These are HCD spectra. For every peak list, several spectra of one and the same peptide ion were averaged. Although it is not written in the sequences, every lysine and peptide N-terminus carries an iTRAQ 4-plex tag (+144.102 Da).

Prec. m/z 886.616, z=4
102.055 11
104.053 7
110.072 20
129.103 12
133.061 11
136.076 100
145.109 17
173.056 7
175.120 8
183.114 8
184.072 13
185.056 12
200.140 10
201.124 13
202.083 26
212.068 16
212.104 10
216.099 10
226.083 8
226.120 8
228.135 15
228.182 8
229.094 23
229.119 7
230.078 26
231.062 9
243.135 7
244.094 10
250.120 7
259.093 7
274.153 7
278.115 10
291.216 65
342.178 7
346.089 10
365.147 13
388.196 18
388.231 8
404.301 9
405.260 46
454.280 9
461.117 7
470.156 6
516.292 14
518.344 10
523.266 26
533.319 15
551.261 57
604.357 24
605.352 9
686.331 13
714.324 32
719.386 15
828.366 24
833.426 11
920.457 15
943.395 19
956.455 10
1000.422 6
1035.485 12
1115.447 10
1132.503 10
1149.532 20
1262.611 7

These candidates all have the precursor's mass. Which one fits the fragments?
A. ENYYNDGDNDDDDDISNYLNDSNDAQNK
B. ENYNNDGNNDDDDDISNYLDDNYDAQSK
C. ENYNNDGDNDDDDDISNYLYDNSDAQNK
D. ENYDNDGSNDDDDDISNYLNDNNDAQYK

A. The matched b and y ions number 18 for A, 4 for B, 10 for C and 5 for D.

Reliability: 99%
Interpreted peaks:
m/z 291.216: y1
m/z 405.260: y2
m/z 533.319: y3
m/z 604.357: y4
m/z 719.386: y5
m/z 833.426: y6
m/z 920.457: y7
m/z 1035.485: y8
m/z 1149.532: y9
m/z 1262.611: y10
m/z 274.153: b1
m/z 388.196: b2
m/z 551.261: b3
m/z 714.324: b4
m/z 828.366: b5
m/z 943.395: b6
m/z 1000.422: b7
m/z 1115.447: b8
m/z 388.231: y2-NH3
m/z 516.292: y3-NH3
m/z 1132.503: y9-NH3
m/z 523.266: a3
m/z 686.331: a4
m/z 173.056: DG internal
m/z 183.114: IS-H2O internal
m/z 184.072: SN-H2O internal
m/z 200.140: LN-CO internal
m/z 201.124: IS internal
m/z 202.083: SN internal
m/z 228.135: LN internal
m/z 229.119: DI internal
m/z 230.078: ND internal
m/z 231.062: DD internal
m/z 250.120: NY-CO internal
m/z 278.115: NY internal
m/z 346.089: DDD internal
m/z 365.147: SNY internal
m/z 461.117: DDDD internal
m/z 102.055: E immonium
m/z 136.076: Y immonium
m/z 145.109: tag ion
m/z 605.352: y4 iso1